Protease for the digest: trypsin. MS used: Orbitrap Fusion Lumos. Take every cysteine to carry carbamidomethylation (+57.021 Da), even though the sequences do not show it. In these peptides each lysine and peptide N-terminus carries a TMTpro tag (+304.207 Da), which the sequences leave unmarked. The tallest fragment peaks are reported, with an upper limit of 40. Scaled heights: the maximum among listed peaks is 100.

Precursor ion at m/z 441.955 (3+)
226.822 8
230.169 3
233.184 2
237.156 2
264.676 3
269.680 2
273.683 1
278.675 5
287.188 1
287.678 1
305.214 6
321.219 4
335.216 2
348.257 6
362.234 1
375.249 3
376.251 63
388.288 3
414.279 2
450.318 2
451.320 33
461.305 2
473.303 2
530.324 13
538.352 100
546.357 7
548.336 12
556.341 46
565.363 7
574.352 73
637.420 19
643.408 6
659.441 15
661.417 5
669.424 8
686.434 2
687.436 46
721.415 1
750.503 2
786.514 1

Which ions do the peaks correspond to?
269.68 [y2(2+)]; 305.21 [whole tag]; 348.26 [a1]; 376.25 [b1]; 451.32 [y1]; 473.30 [b2]; 538.35 [y2]; 546.36 [a3]; 556.34 [b3-H2O]; 574.35 [b3]; 637.42 [y3]; 659.44 [a4]; 669.42 [b4-H2O]; 687.44 [b4]; 750.50 [y4]

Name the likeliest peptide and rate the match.
APTLVSK
Conf.: 99%
Other candidates: none close

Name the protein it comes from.
Alanine dehydrogenase (alaDH, Q6MKC3), residues 246 to 252.

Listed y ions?
y1, y2, y3 and y4.